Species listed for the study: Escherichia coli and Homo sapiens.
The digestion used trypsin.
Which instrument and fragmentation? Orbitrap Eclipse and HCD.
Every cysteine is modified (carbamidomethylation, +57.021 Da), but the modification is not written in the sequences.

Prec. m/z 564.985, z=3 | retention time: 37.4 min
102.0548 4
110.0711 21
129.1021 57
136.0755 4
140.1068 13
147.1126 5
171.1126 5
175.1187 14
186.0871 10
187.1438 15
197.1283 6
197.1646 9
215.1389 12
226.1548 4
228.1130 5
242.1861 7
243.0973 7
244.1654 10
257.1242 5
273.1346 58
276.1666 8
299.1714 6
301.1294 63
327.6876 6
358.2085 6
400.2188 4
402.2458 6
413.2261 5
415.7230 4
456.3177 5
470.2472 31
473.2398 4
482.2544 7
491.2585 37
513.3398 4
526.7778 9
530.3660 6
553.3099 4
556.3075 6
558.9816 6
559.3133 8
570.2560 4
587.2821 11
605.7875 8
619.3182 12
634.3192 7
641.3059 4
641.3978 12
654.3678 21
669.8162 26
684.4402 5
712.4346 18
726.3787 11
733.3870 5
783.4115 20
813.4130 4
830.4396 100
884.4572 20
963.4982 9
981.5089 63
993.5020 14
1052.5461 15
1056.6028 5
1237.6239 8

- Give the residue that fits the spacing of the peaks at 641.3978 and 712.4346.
  The match is alanine (A): gap 71.0368, residue mass 71.0371.

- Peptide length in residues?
  15 residues in total.

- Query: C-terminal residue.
  It is arginine (R).

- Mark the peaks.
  [(175.1187, "y1 +R"), (276.1666, "y2 +T"), (413.2261, "y3 +H"), (470.2472, "y4 +G"), (654.3678, "y5 +K[Propionyl]"), (327.6876, "y5^2"), (783.4115, "y6 +E"), (884.4572, "y7 +T"), (981.5089, "y8 +P"), (491.2585, "y8^2"), (1052.5461, "y9 +A"), (526.7778, "y9^2"), (1237.6239, "y11 +GQ"), (619.3182, "y11^2"), (726.3787, "y13^2 +TI"), (242.1861, "b2 +KI"), (456.3177, "b4 +TI"), (513.3398, "b5 +G"), (641.3978, "b6 +Q"), (712.4346, "b7 +A"), (963.4982, "y8-H2O"), (482.2544, "y8-H2O^2"), (684.4402, "a7"), (558.9816, "prec-H2O^3"), (559.3133, "prec-NH3^3"), (171.1126, "internal IG"), (186.0871, "internal GQ"), (187.1438, "internal IT-CO"), (197.1283, "internal IT-H2O"), (215.1389, "internal IT"), (257.1242, "internal GQA"), (299.1714, "internal IGQ"), (400.2188, "internal TIGQ"), (102.0548, "E immonium"), (110.0711, "H immonium")]

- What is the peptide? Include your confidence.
  * KITIGQAPTEK[Propionyl]GHTR - very likely, 90%